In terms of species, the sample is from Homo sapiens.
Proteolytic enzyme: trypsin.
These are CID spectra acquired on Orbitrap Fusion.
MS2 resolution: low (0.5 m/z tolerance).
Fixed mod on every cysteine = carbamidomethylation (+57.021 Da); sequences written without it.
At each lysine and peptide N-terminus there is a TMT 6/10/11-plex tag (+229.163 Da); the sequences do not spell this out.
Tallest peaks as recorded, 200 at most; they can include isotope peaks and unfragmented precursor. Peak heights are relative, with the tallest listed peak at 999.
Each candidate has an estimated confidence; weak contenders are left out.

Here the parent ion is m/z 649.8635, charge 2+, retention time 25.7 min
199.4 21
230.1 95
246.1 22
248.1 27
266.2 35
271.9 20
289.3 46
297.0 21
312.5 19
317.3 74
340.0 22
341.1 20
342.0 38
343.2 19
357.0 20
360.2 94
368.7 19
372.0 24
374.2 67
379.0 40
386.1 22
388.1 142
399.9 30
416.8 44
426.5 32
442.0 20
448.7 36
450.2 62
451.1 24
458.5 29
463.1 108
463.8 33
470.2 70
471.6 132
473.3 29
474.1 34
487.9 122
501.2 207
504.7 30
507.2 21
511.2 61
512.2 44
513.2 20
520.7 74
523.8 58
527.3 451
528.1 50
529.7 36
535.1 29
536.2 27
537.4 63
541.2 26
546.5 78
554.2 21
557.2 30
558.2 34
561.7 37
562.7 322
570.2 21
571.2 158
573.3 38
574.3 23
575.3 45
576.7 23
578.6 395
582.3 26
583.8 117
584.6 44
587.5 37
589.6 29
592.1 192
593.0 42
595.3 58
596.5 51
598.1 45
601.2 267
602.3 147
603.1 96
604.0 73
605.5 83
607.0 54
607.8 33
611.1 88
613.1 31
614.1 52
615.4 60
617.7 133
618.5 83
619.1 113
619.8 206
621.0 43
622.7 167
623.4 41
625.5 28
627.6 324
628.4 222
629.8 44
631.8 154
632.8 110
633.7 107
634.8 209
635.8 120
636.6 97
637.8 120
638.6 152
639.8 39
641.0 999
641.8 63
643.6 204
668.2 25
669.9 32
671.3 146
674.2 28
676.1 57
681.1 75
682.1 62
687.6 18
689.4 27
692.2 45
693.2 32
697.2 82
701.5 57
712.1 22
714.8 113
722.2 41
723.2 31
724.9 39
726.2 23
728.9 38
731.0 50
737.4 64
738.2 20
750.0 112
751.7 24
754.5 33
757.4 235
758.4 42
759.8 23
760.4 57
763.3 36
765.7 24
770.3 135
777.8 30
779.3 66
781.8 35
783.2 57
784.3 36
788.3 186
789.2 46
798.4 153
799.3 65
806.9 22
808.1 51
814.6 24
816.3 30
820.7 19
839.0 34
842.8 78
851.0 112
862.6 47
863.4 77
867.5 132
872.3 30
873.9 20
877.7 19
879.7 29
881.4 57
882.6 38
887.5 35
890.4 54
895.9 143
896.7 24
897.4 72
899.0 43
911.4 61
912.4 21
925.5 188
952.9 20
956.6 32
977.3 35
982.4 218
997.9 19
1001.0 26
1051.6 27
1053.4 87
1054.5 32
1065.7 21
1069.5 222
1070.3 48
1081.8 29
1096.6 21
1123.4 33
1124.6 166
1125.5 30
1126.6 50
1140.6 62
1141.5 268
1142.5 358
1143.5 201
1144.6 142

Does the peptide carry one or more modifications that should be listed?
No, there is none to report.

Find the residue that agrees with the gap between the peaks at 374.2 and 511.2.
Subtraction gives 137.0, which matches the residue mass of histidine (H) (137.1).

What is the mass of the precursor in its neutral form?
Evaluating 2 × (m/z − 1.00728) gives 1297.712 Da.

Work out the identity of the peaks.
y2+: 246.1
y3+: 374.2
y4+: 511.2
y5+: 697.2
y6+: 798.4
y7+: 911.4
y8+: 982.4
b2+: 388.1
b3+: 501.2
b5+: 788.3
b6+: 925.5
b7+: 1053.4
b7++: 527.3
b8+: 1124.6
b8++: 562.7
b5-H2O+: 770.3
a2+: 360.2
a3+: 473.3
prec-H2O++: 641.0
b5+ isotope: 789.2
y6+ isotope: 799.3
y7+ isotope: 912.4
b7+ isotope: 1054.5
b8+ isotope: 1125.5

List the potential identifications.
SALTWHQAR (0.99)

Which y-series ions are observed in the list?
y2, y3, y4, y5, y6, y7 and y8.

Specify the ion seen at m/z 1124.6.
The identity of the m/z 1124.6 peak is b8+: the first 8 residues (SALTWHQA), charge 1+.